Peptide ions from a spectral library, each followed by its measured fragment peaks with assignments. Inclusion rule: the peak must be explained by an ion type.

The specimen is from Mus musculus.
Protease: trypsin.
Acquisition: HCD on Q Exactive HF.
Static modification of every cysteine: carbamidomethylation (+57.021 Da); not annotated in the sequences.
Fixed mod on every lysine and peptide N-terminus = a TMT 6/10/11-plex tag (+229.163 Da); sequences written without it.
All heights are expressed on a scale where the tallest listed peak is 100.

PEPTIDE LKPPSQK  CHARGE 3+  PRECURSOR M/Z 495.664
230.170; 100 [cleaved tag]
315.259; 11 [a1]
343.254; 14 [b1]
350.760; 5 [b2++]
376.276; 16 [y1]
393.240; 6 [y5++]
504.335; 6 [y2]
571.868; 4 [y6++]
591.367; 9 [y3]
688.419; 18 [y4]
700.513; 5 [b2]
785.473; 32 [y5]
Reliability: near certain

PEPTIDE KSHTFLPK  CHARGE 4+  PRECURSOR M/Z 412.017
120.081; 76 [imm(F)]
230.170; 38 [cleaved tag]
237.168; 13 [y2++]
271.178; 5 [b3+++]
294.217; 3 [b1++]
304.860; 5 [b4+++]
337.733; 12 [b2++]
376.275; 55 [y1]
406.263; 50 [b3++]
447.782; 23 [b4-H2O++]
456.787; 19 [b4++]
473.329; 100 [y2]
530.322; 4 [b5++]
586.414; 4 [y3]
587.428; 3 [b1]
Reliability: near certain